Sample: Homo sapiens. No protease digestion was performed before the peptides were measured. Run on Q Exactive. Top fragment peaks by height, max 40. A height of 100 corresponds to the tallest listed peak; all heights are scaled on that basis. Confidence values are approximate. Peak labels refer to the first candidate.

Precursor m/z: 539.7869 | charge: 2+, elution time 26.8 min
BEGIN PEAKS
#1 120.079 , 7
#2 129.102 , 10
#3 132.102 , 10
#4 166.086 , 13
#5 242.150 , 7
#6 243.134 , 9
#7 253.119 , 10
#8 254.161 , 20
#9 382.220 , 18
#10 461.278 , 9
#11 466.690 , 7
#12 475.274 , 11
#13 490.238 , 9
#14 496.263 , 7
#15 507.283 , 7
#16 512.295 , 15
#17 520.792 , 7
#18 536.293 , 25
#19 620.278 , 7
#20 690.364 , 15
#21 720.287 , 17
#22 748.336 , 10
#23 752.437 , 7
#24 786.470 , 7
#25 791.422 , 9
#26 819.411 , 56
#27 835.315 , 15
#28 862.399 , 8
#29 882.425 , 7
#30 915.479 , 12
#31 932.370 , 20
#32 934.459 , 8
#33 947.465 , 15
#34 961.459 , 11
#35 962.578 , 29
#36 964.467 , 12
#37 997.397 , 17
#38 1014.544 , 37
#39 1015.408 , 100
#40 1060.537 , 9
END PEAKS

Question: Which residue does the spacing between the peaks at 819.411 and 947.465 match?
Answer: A difference of 128.054 is observed; it matches glutamine (Q), residue mass 128.059.

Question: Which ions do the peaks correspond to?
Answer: 132.102 [y1 +L], 254.161 [b2 +RP], 382.220 [b3 +Q], 536.293 [b5 +PG], 690.364 [b7 +PG], 819.411 [b8 +E], 947.465 [b9 +Q], 242.150 [y2-H2O], 243.134 [y2-NH3]

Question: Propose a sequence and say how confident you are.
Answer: {"RPQPGPGEQL": "99%"}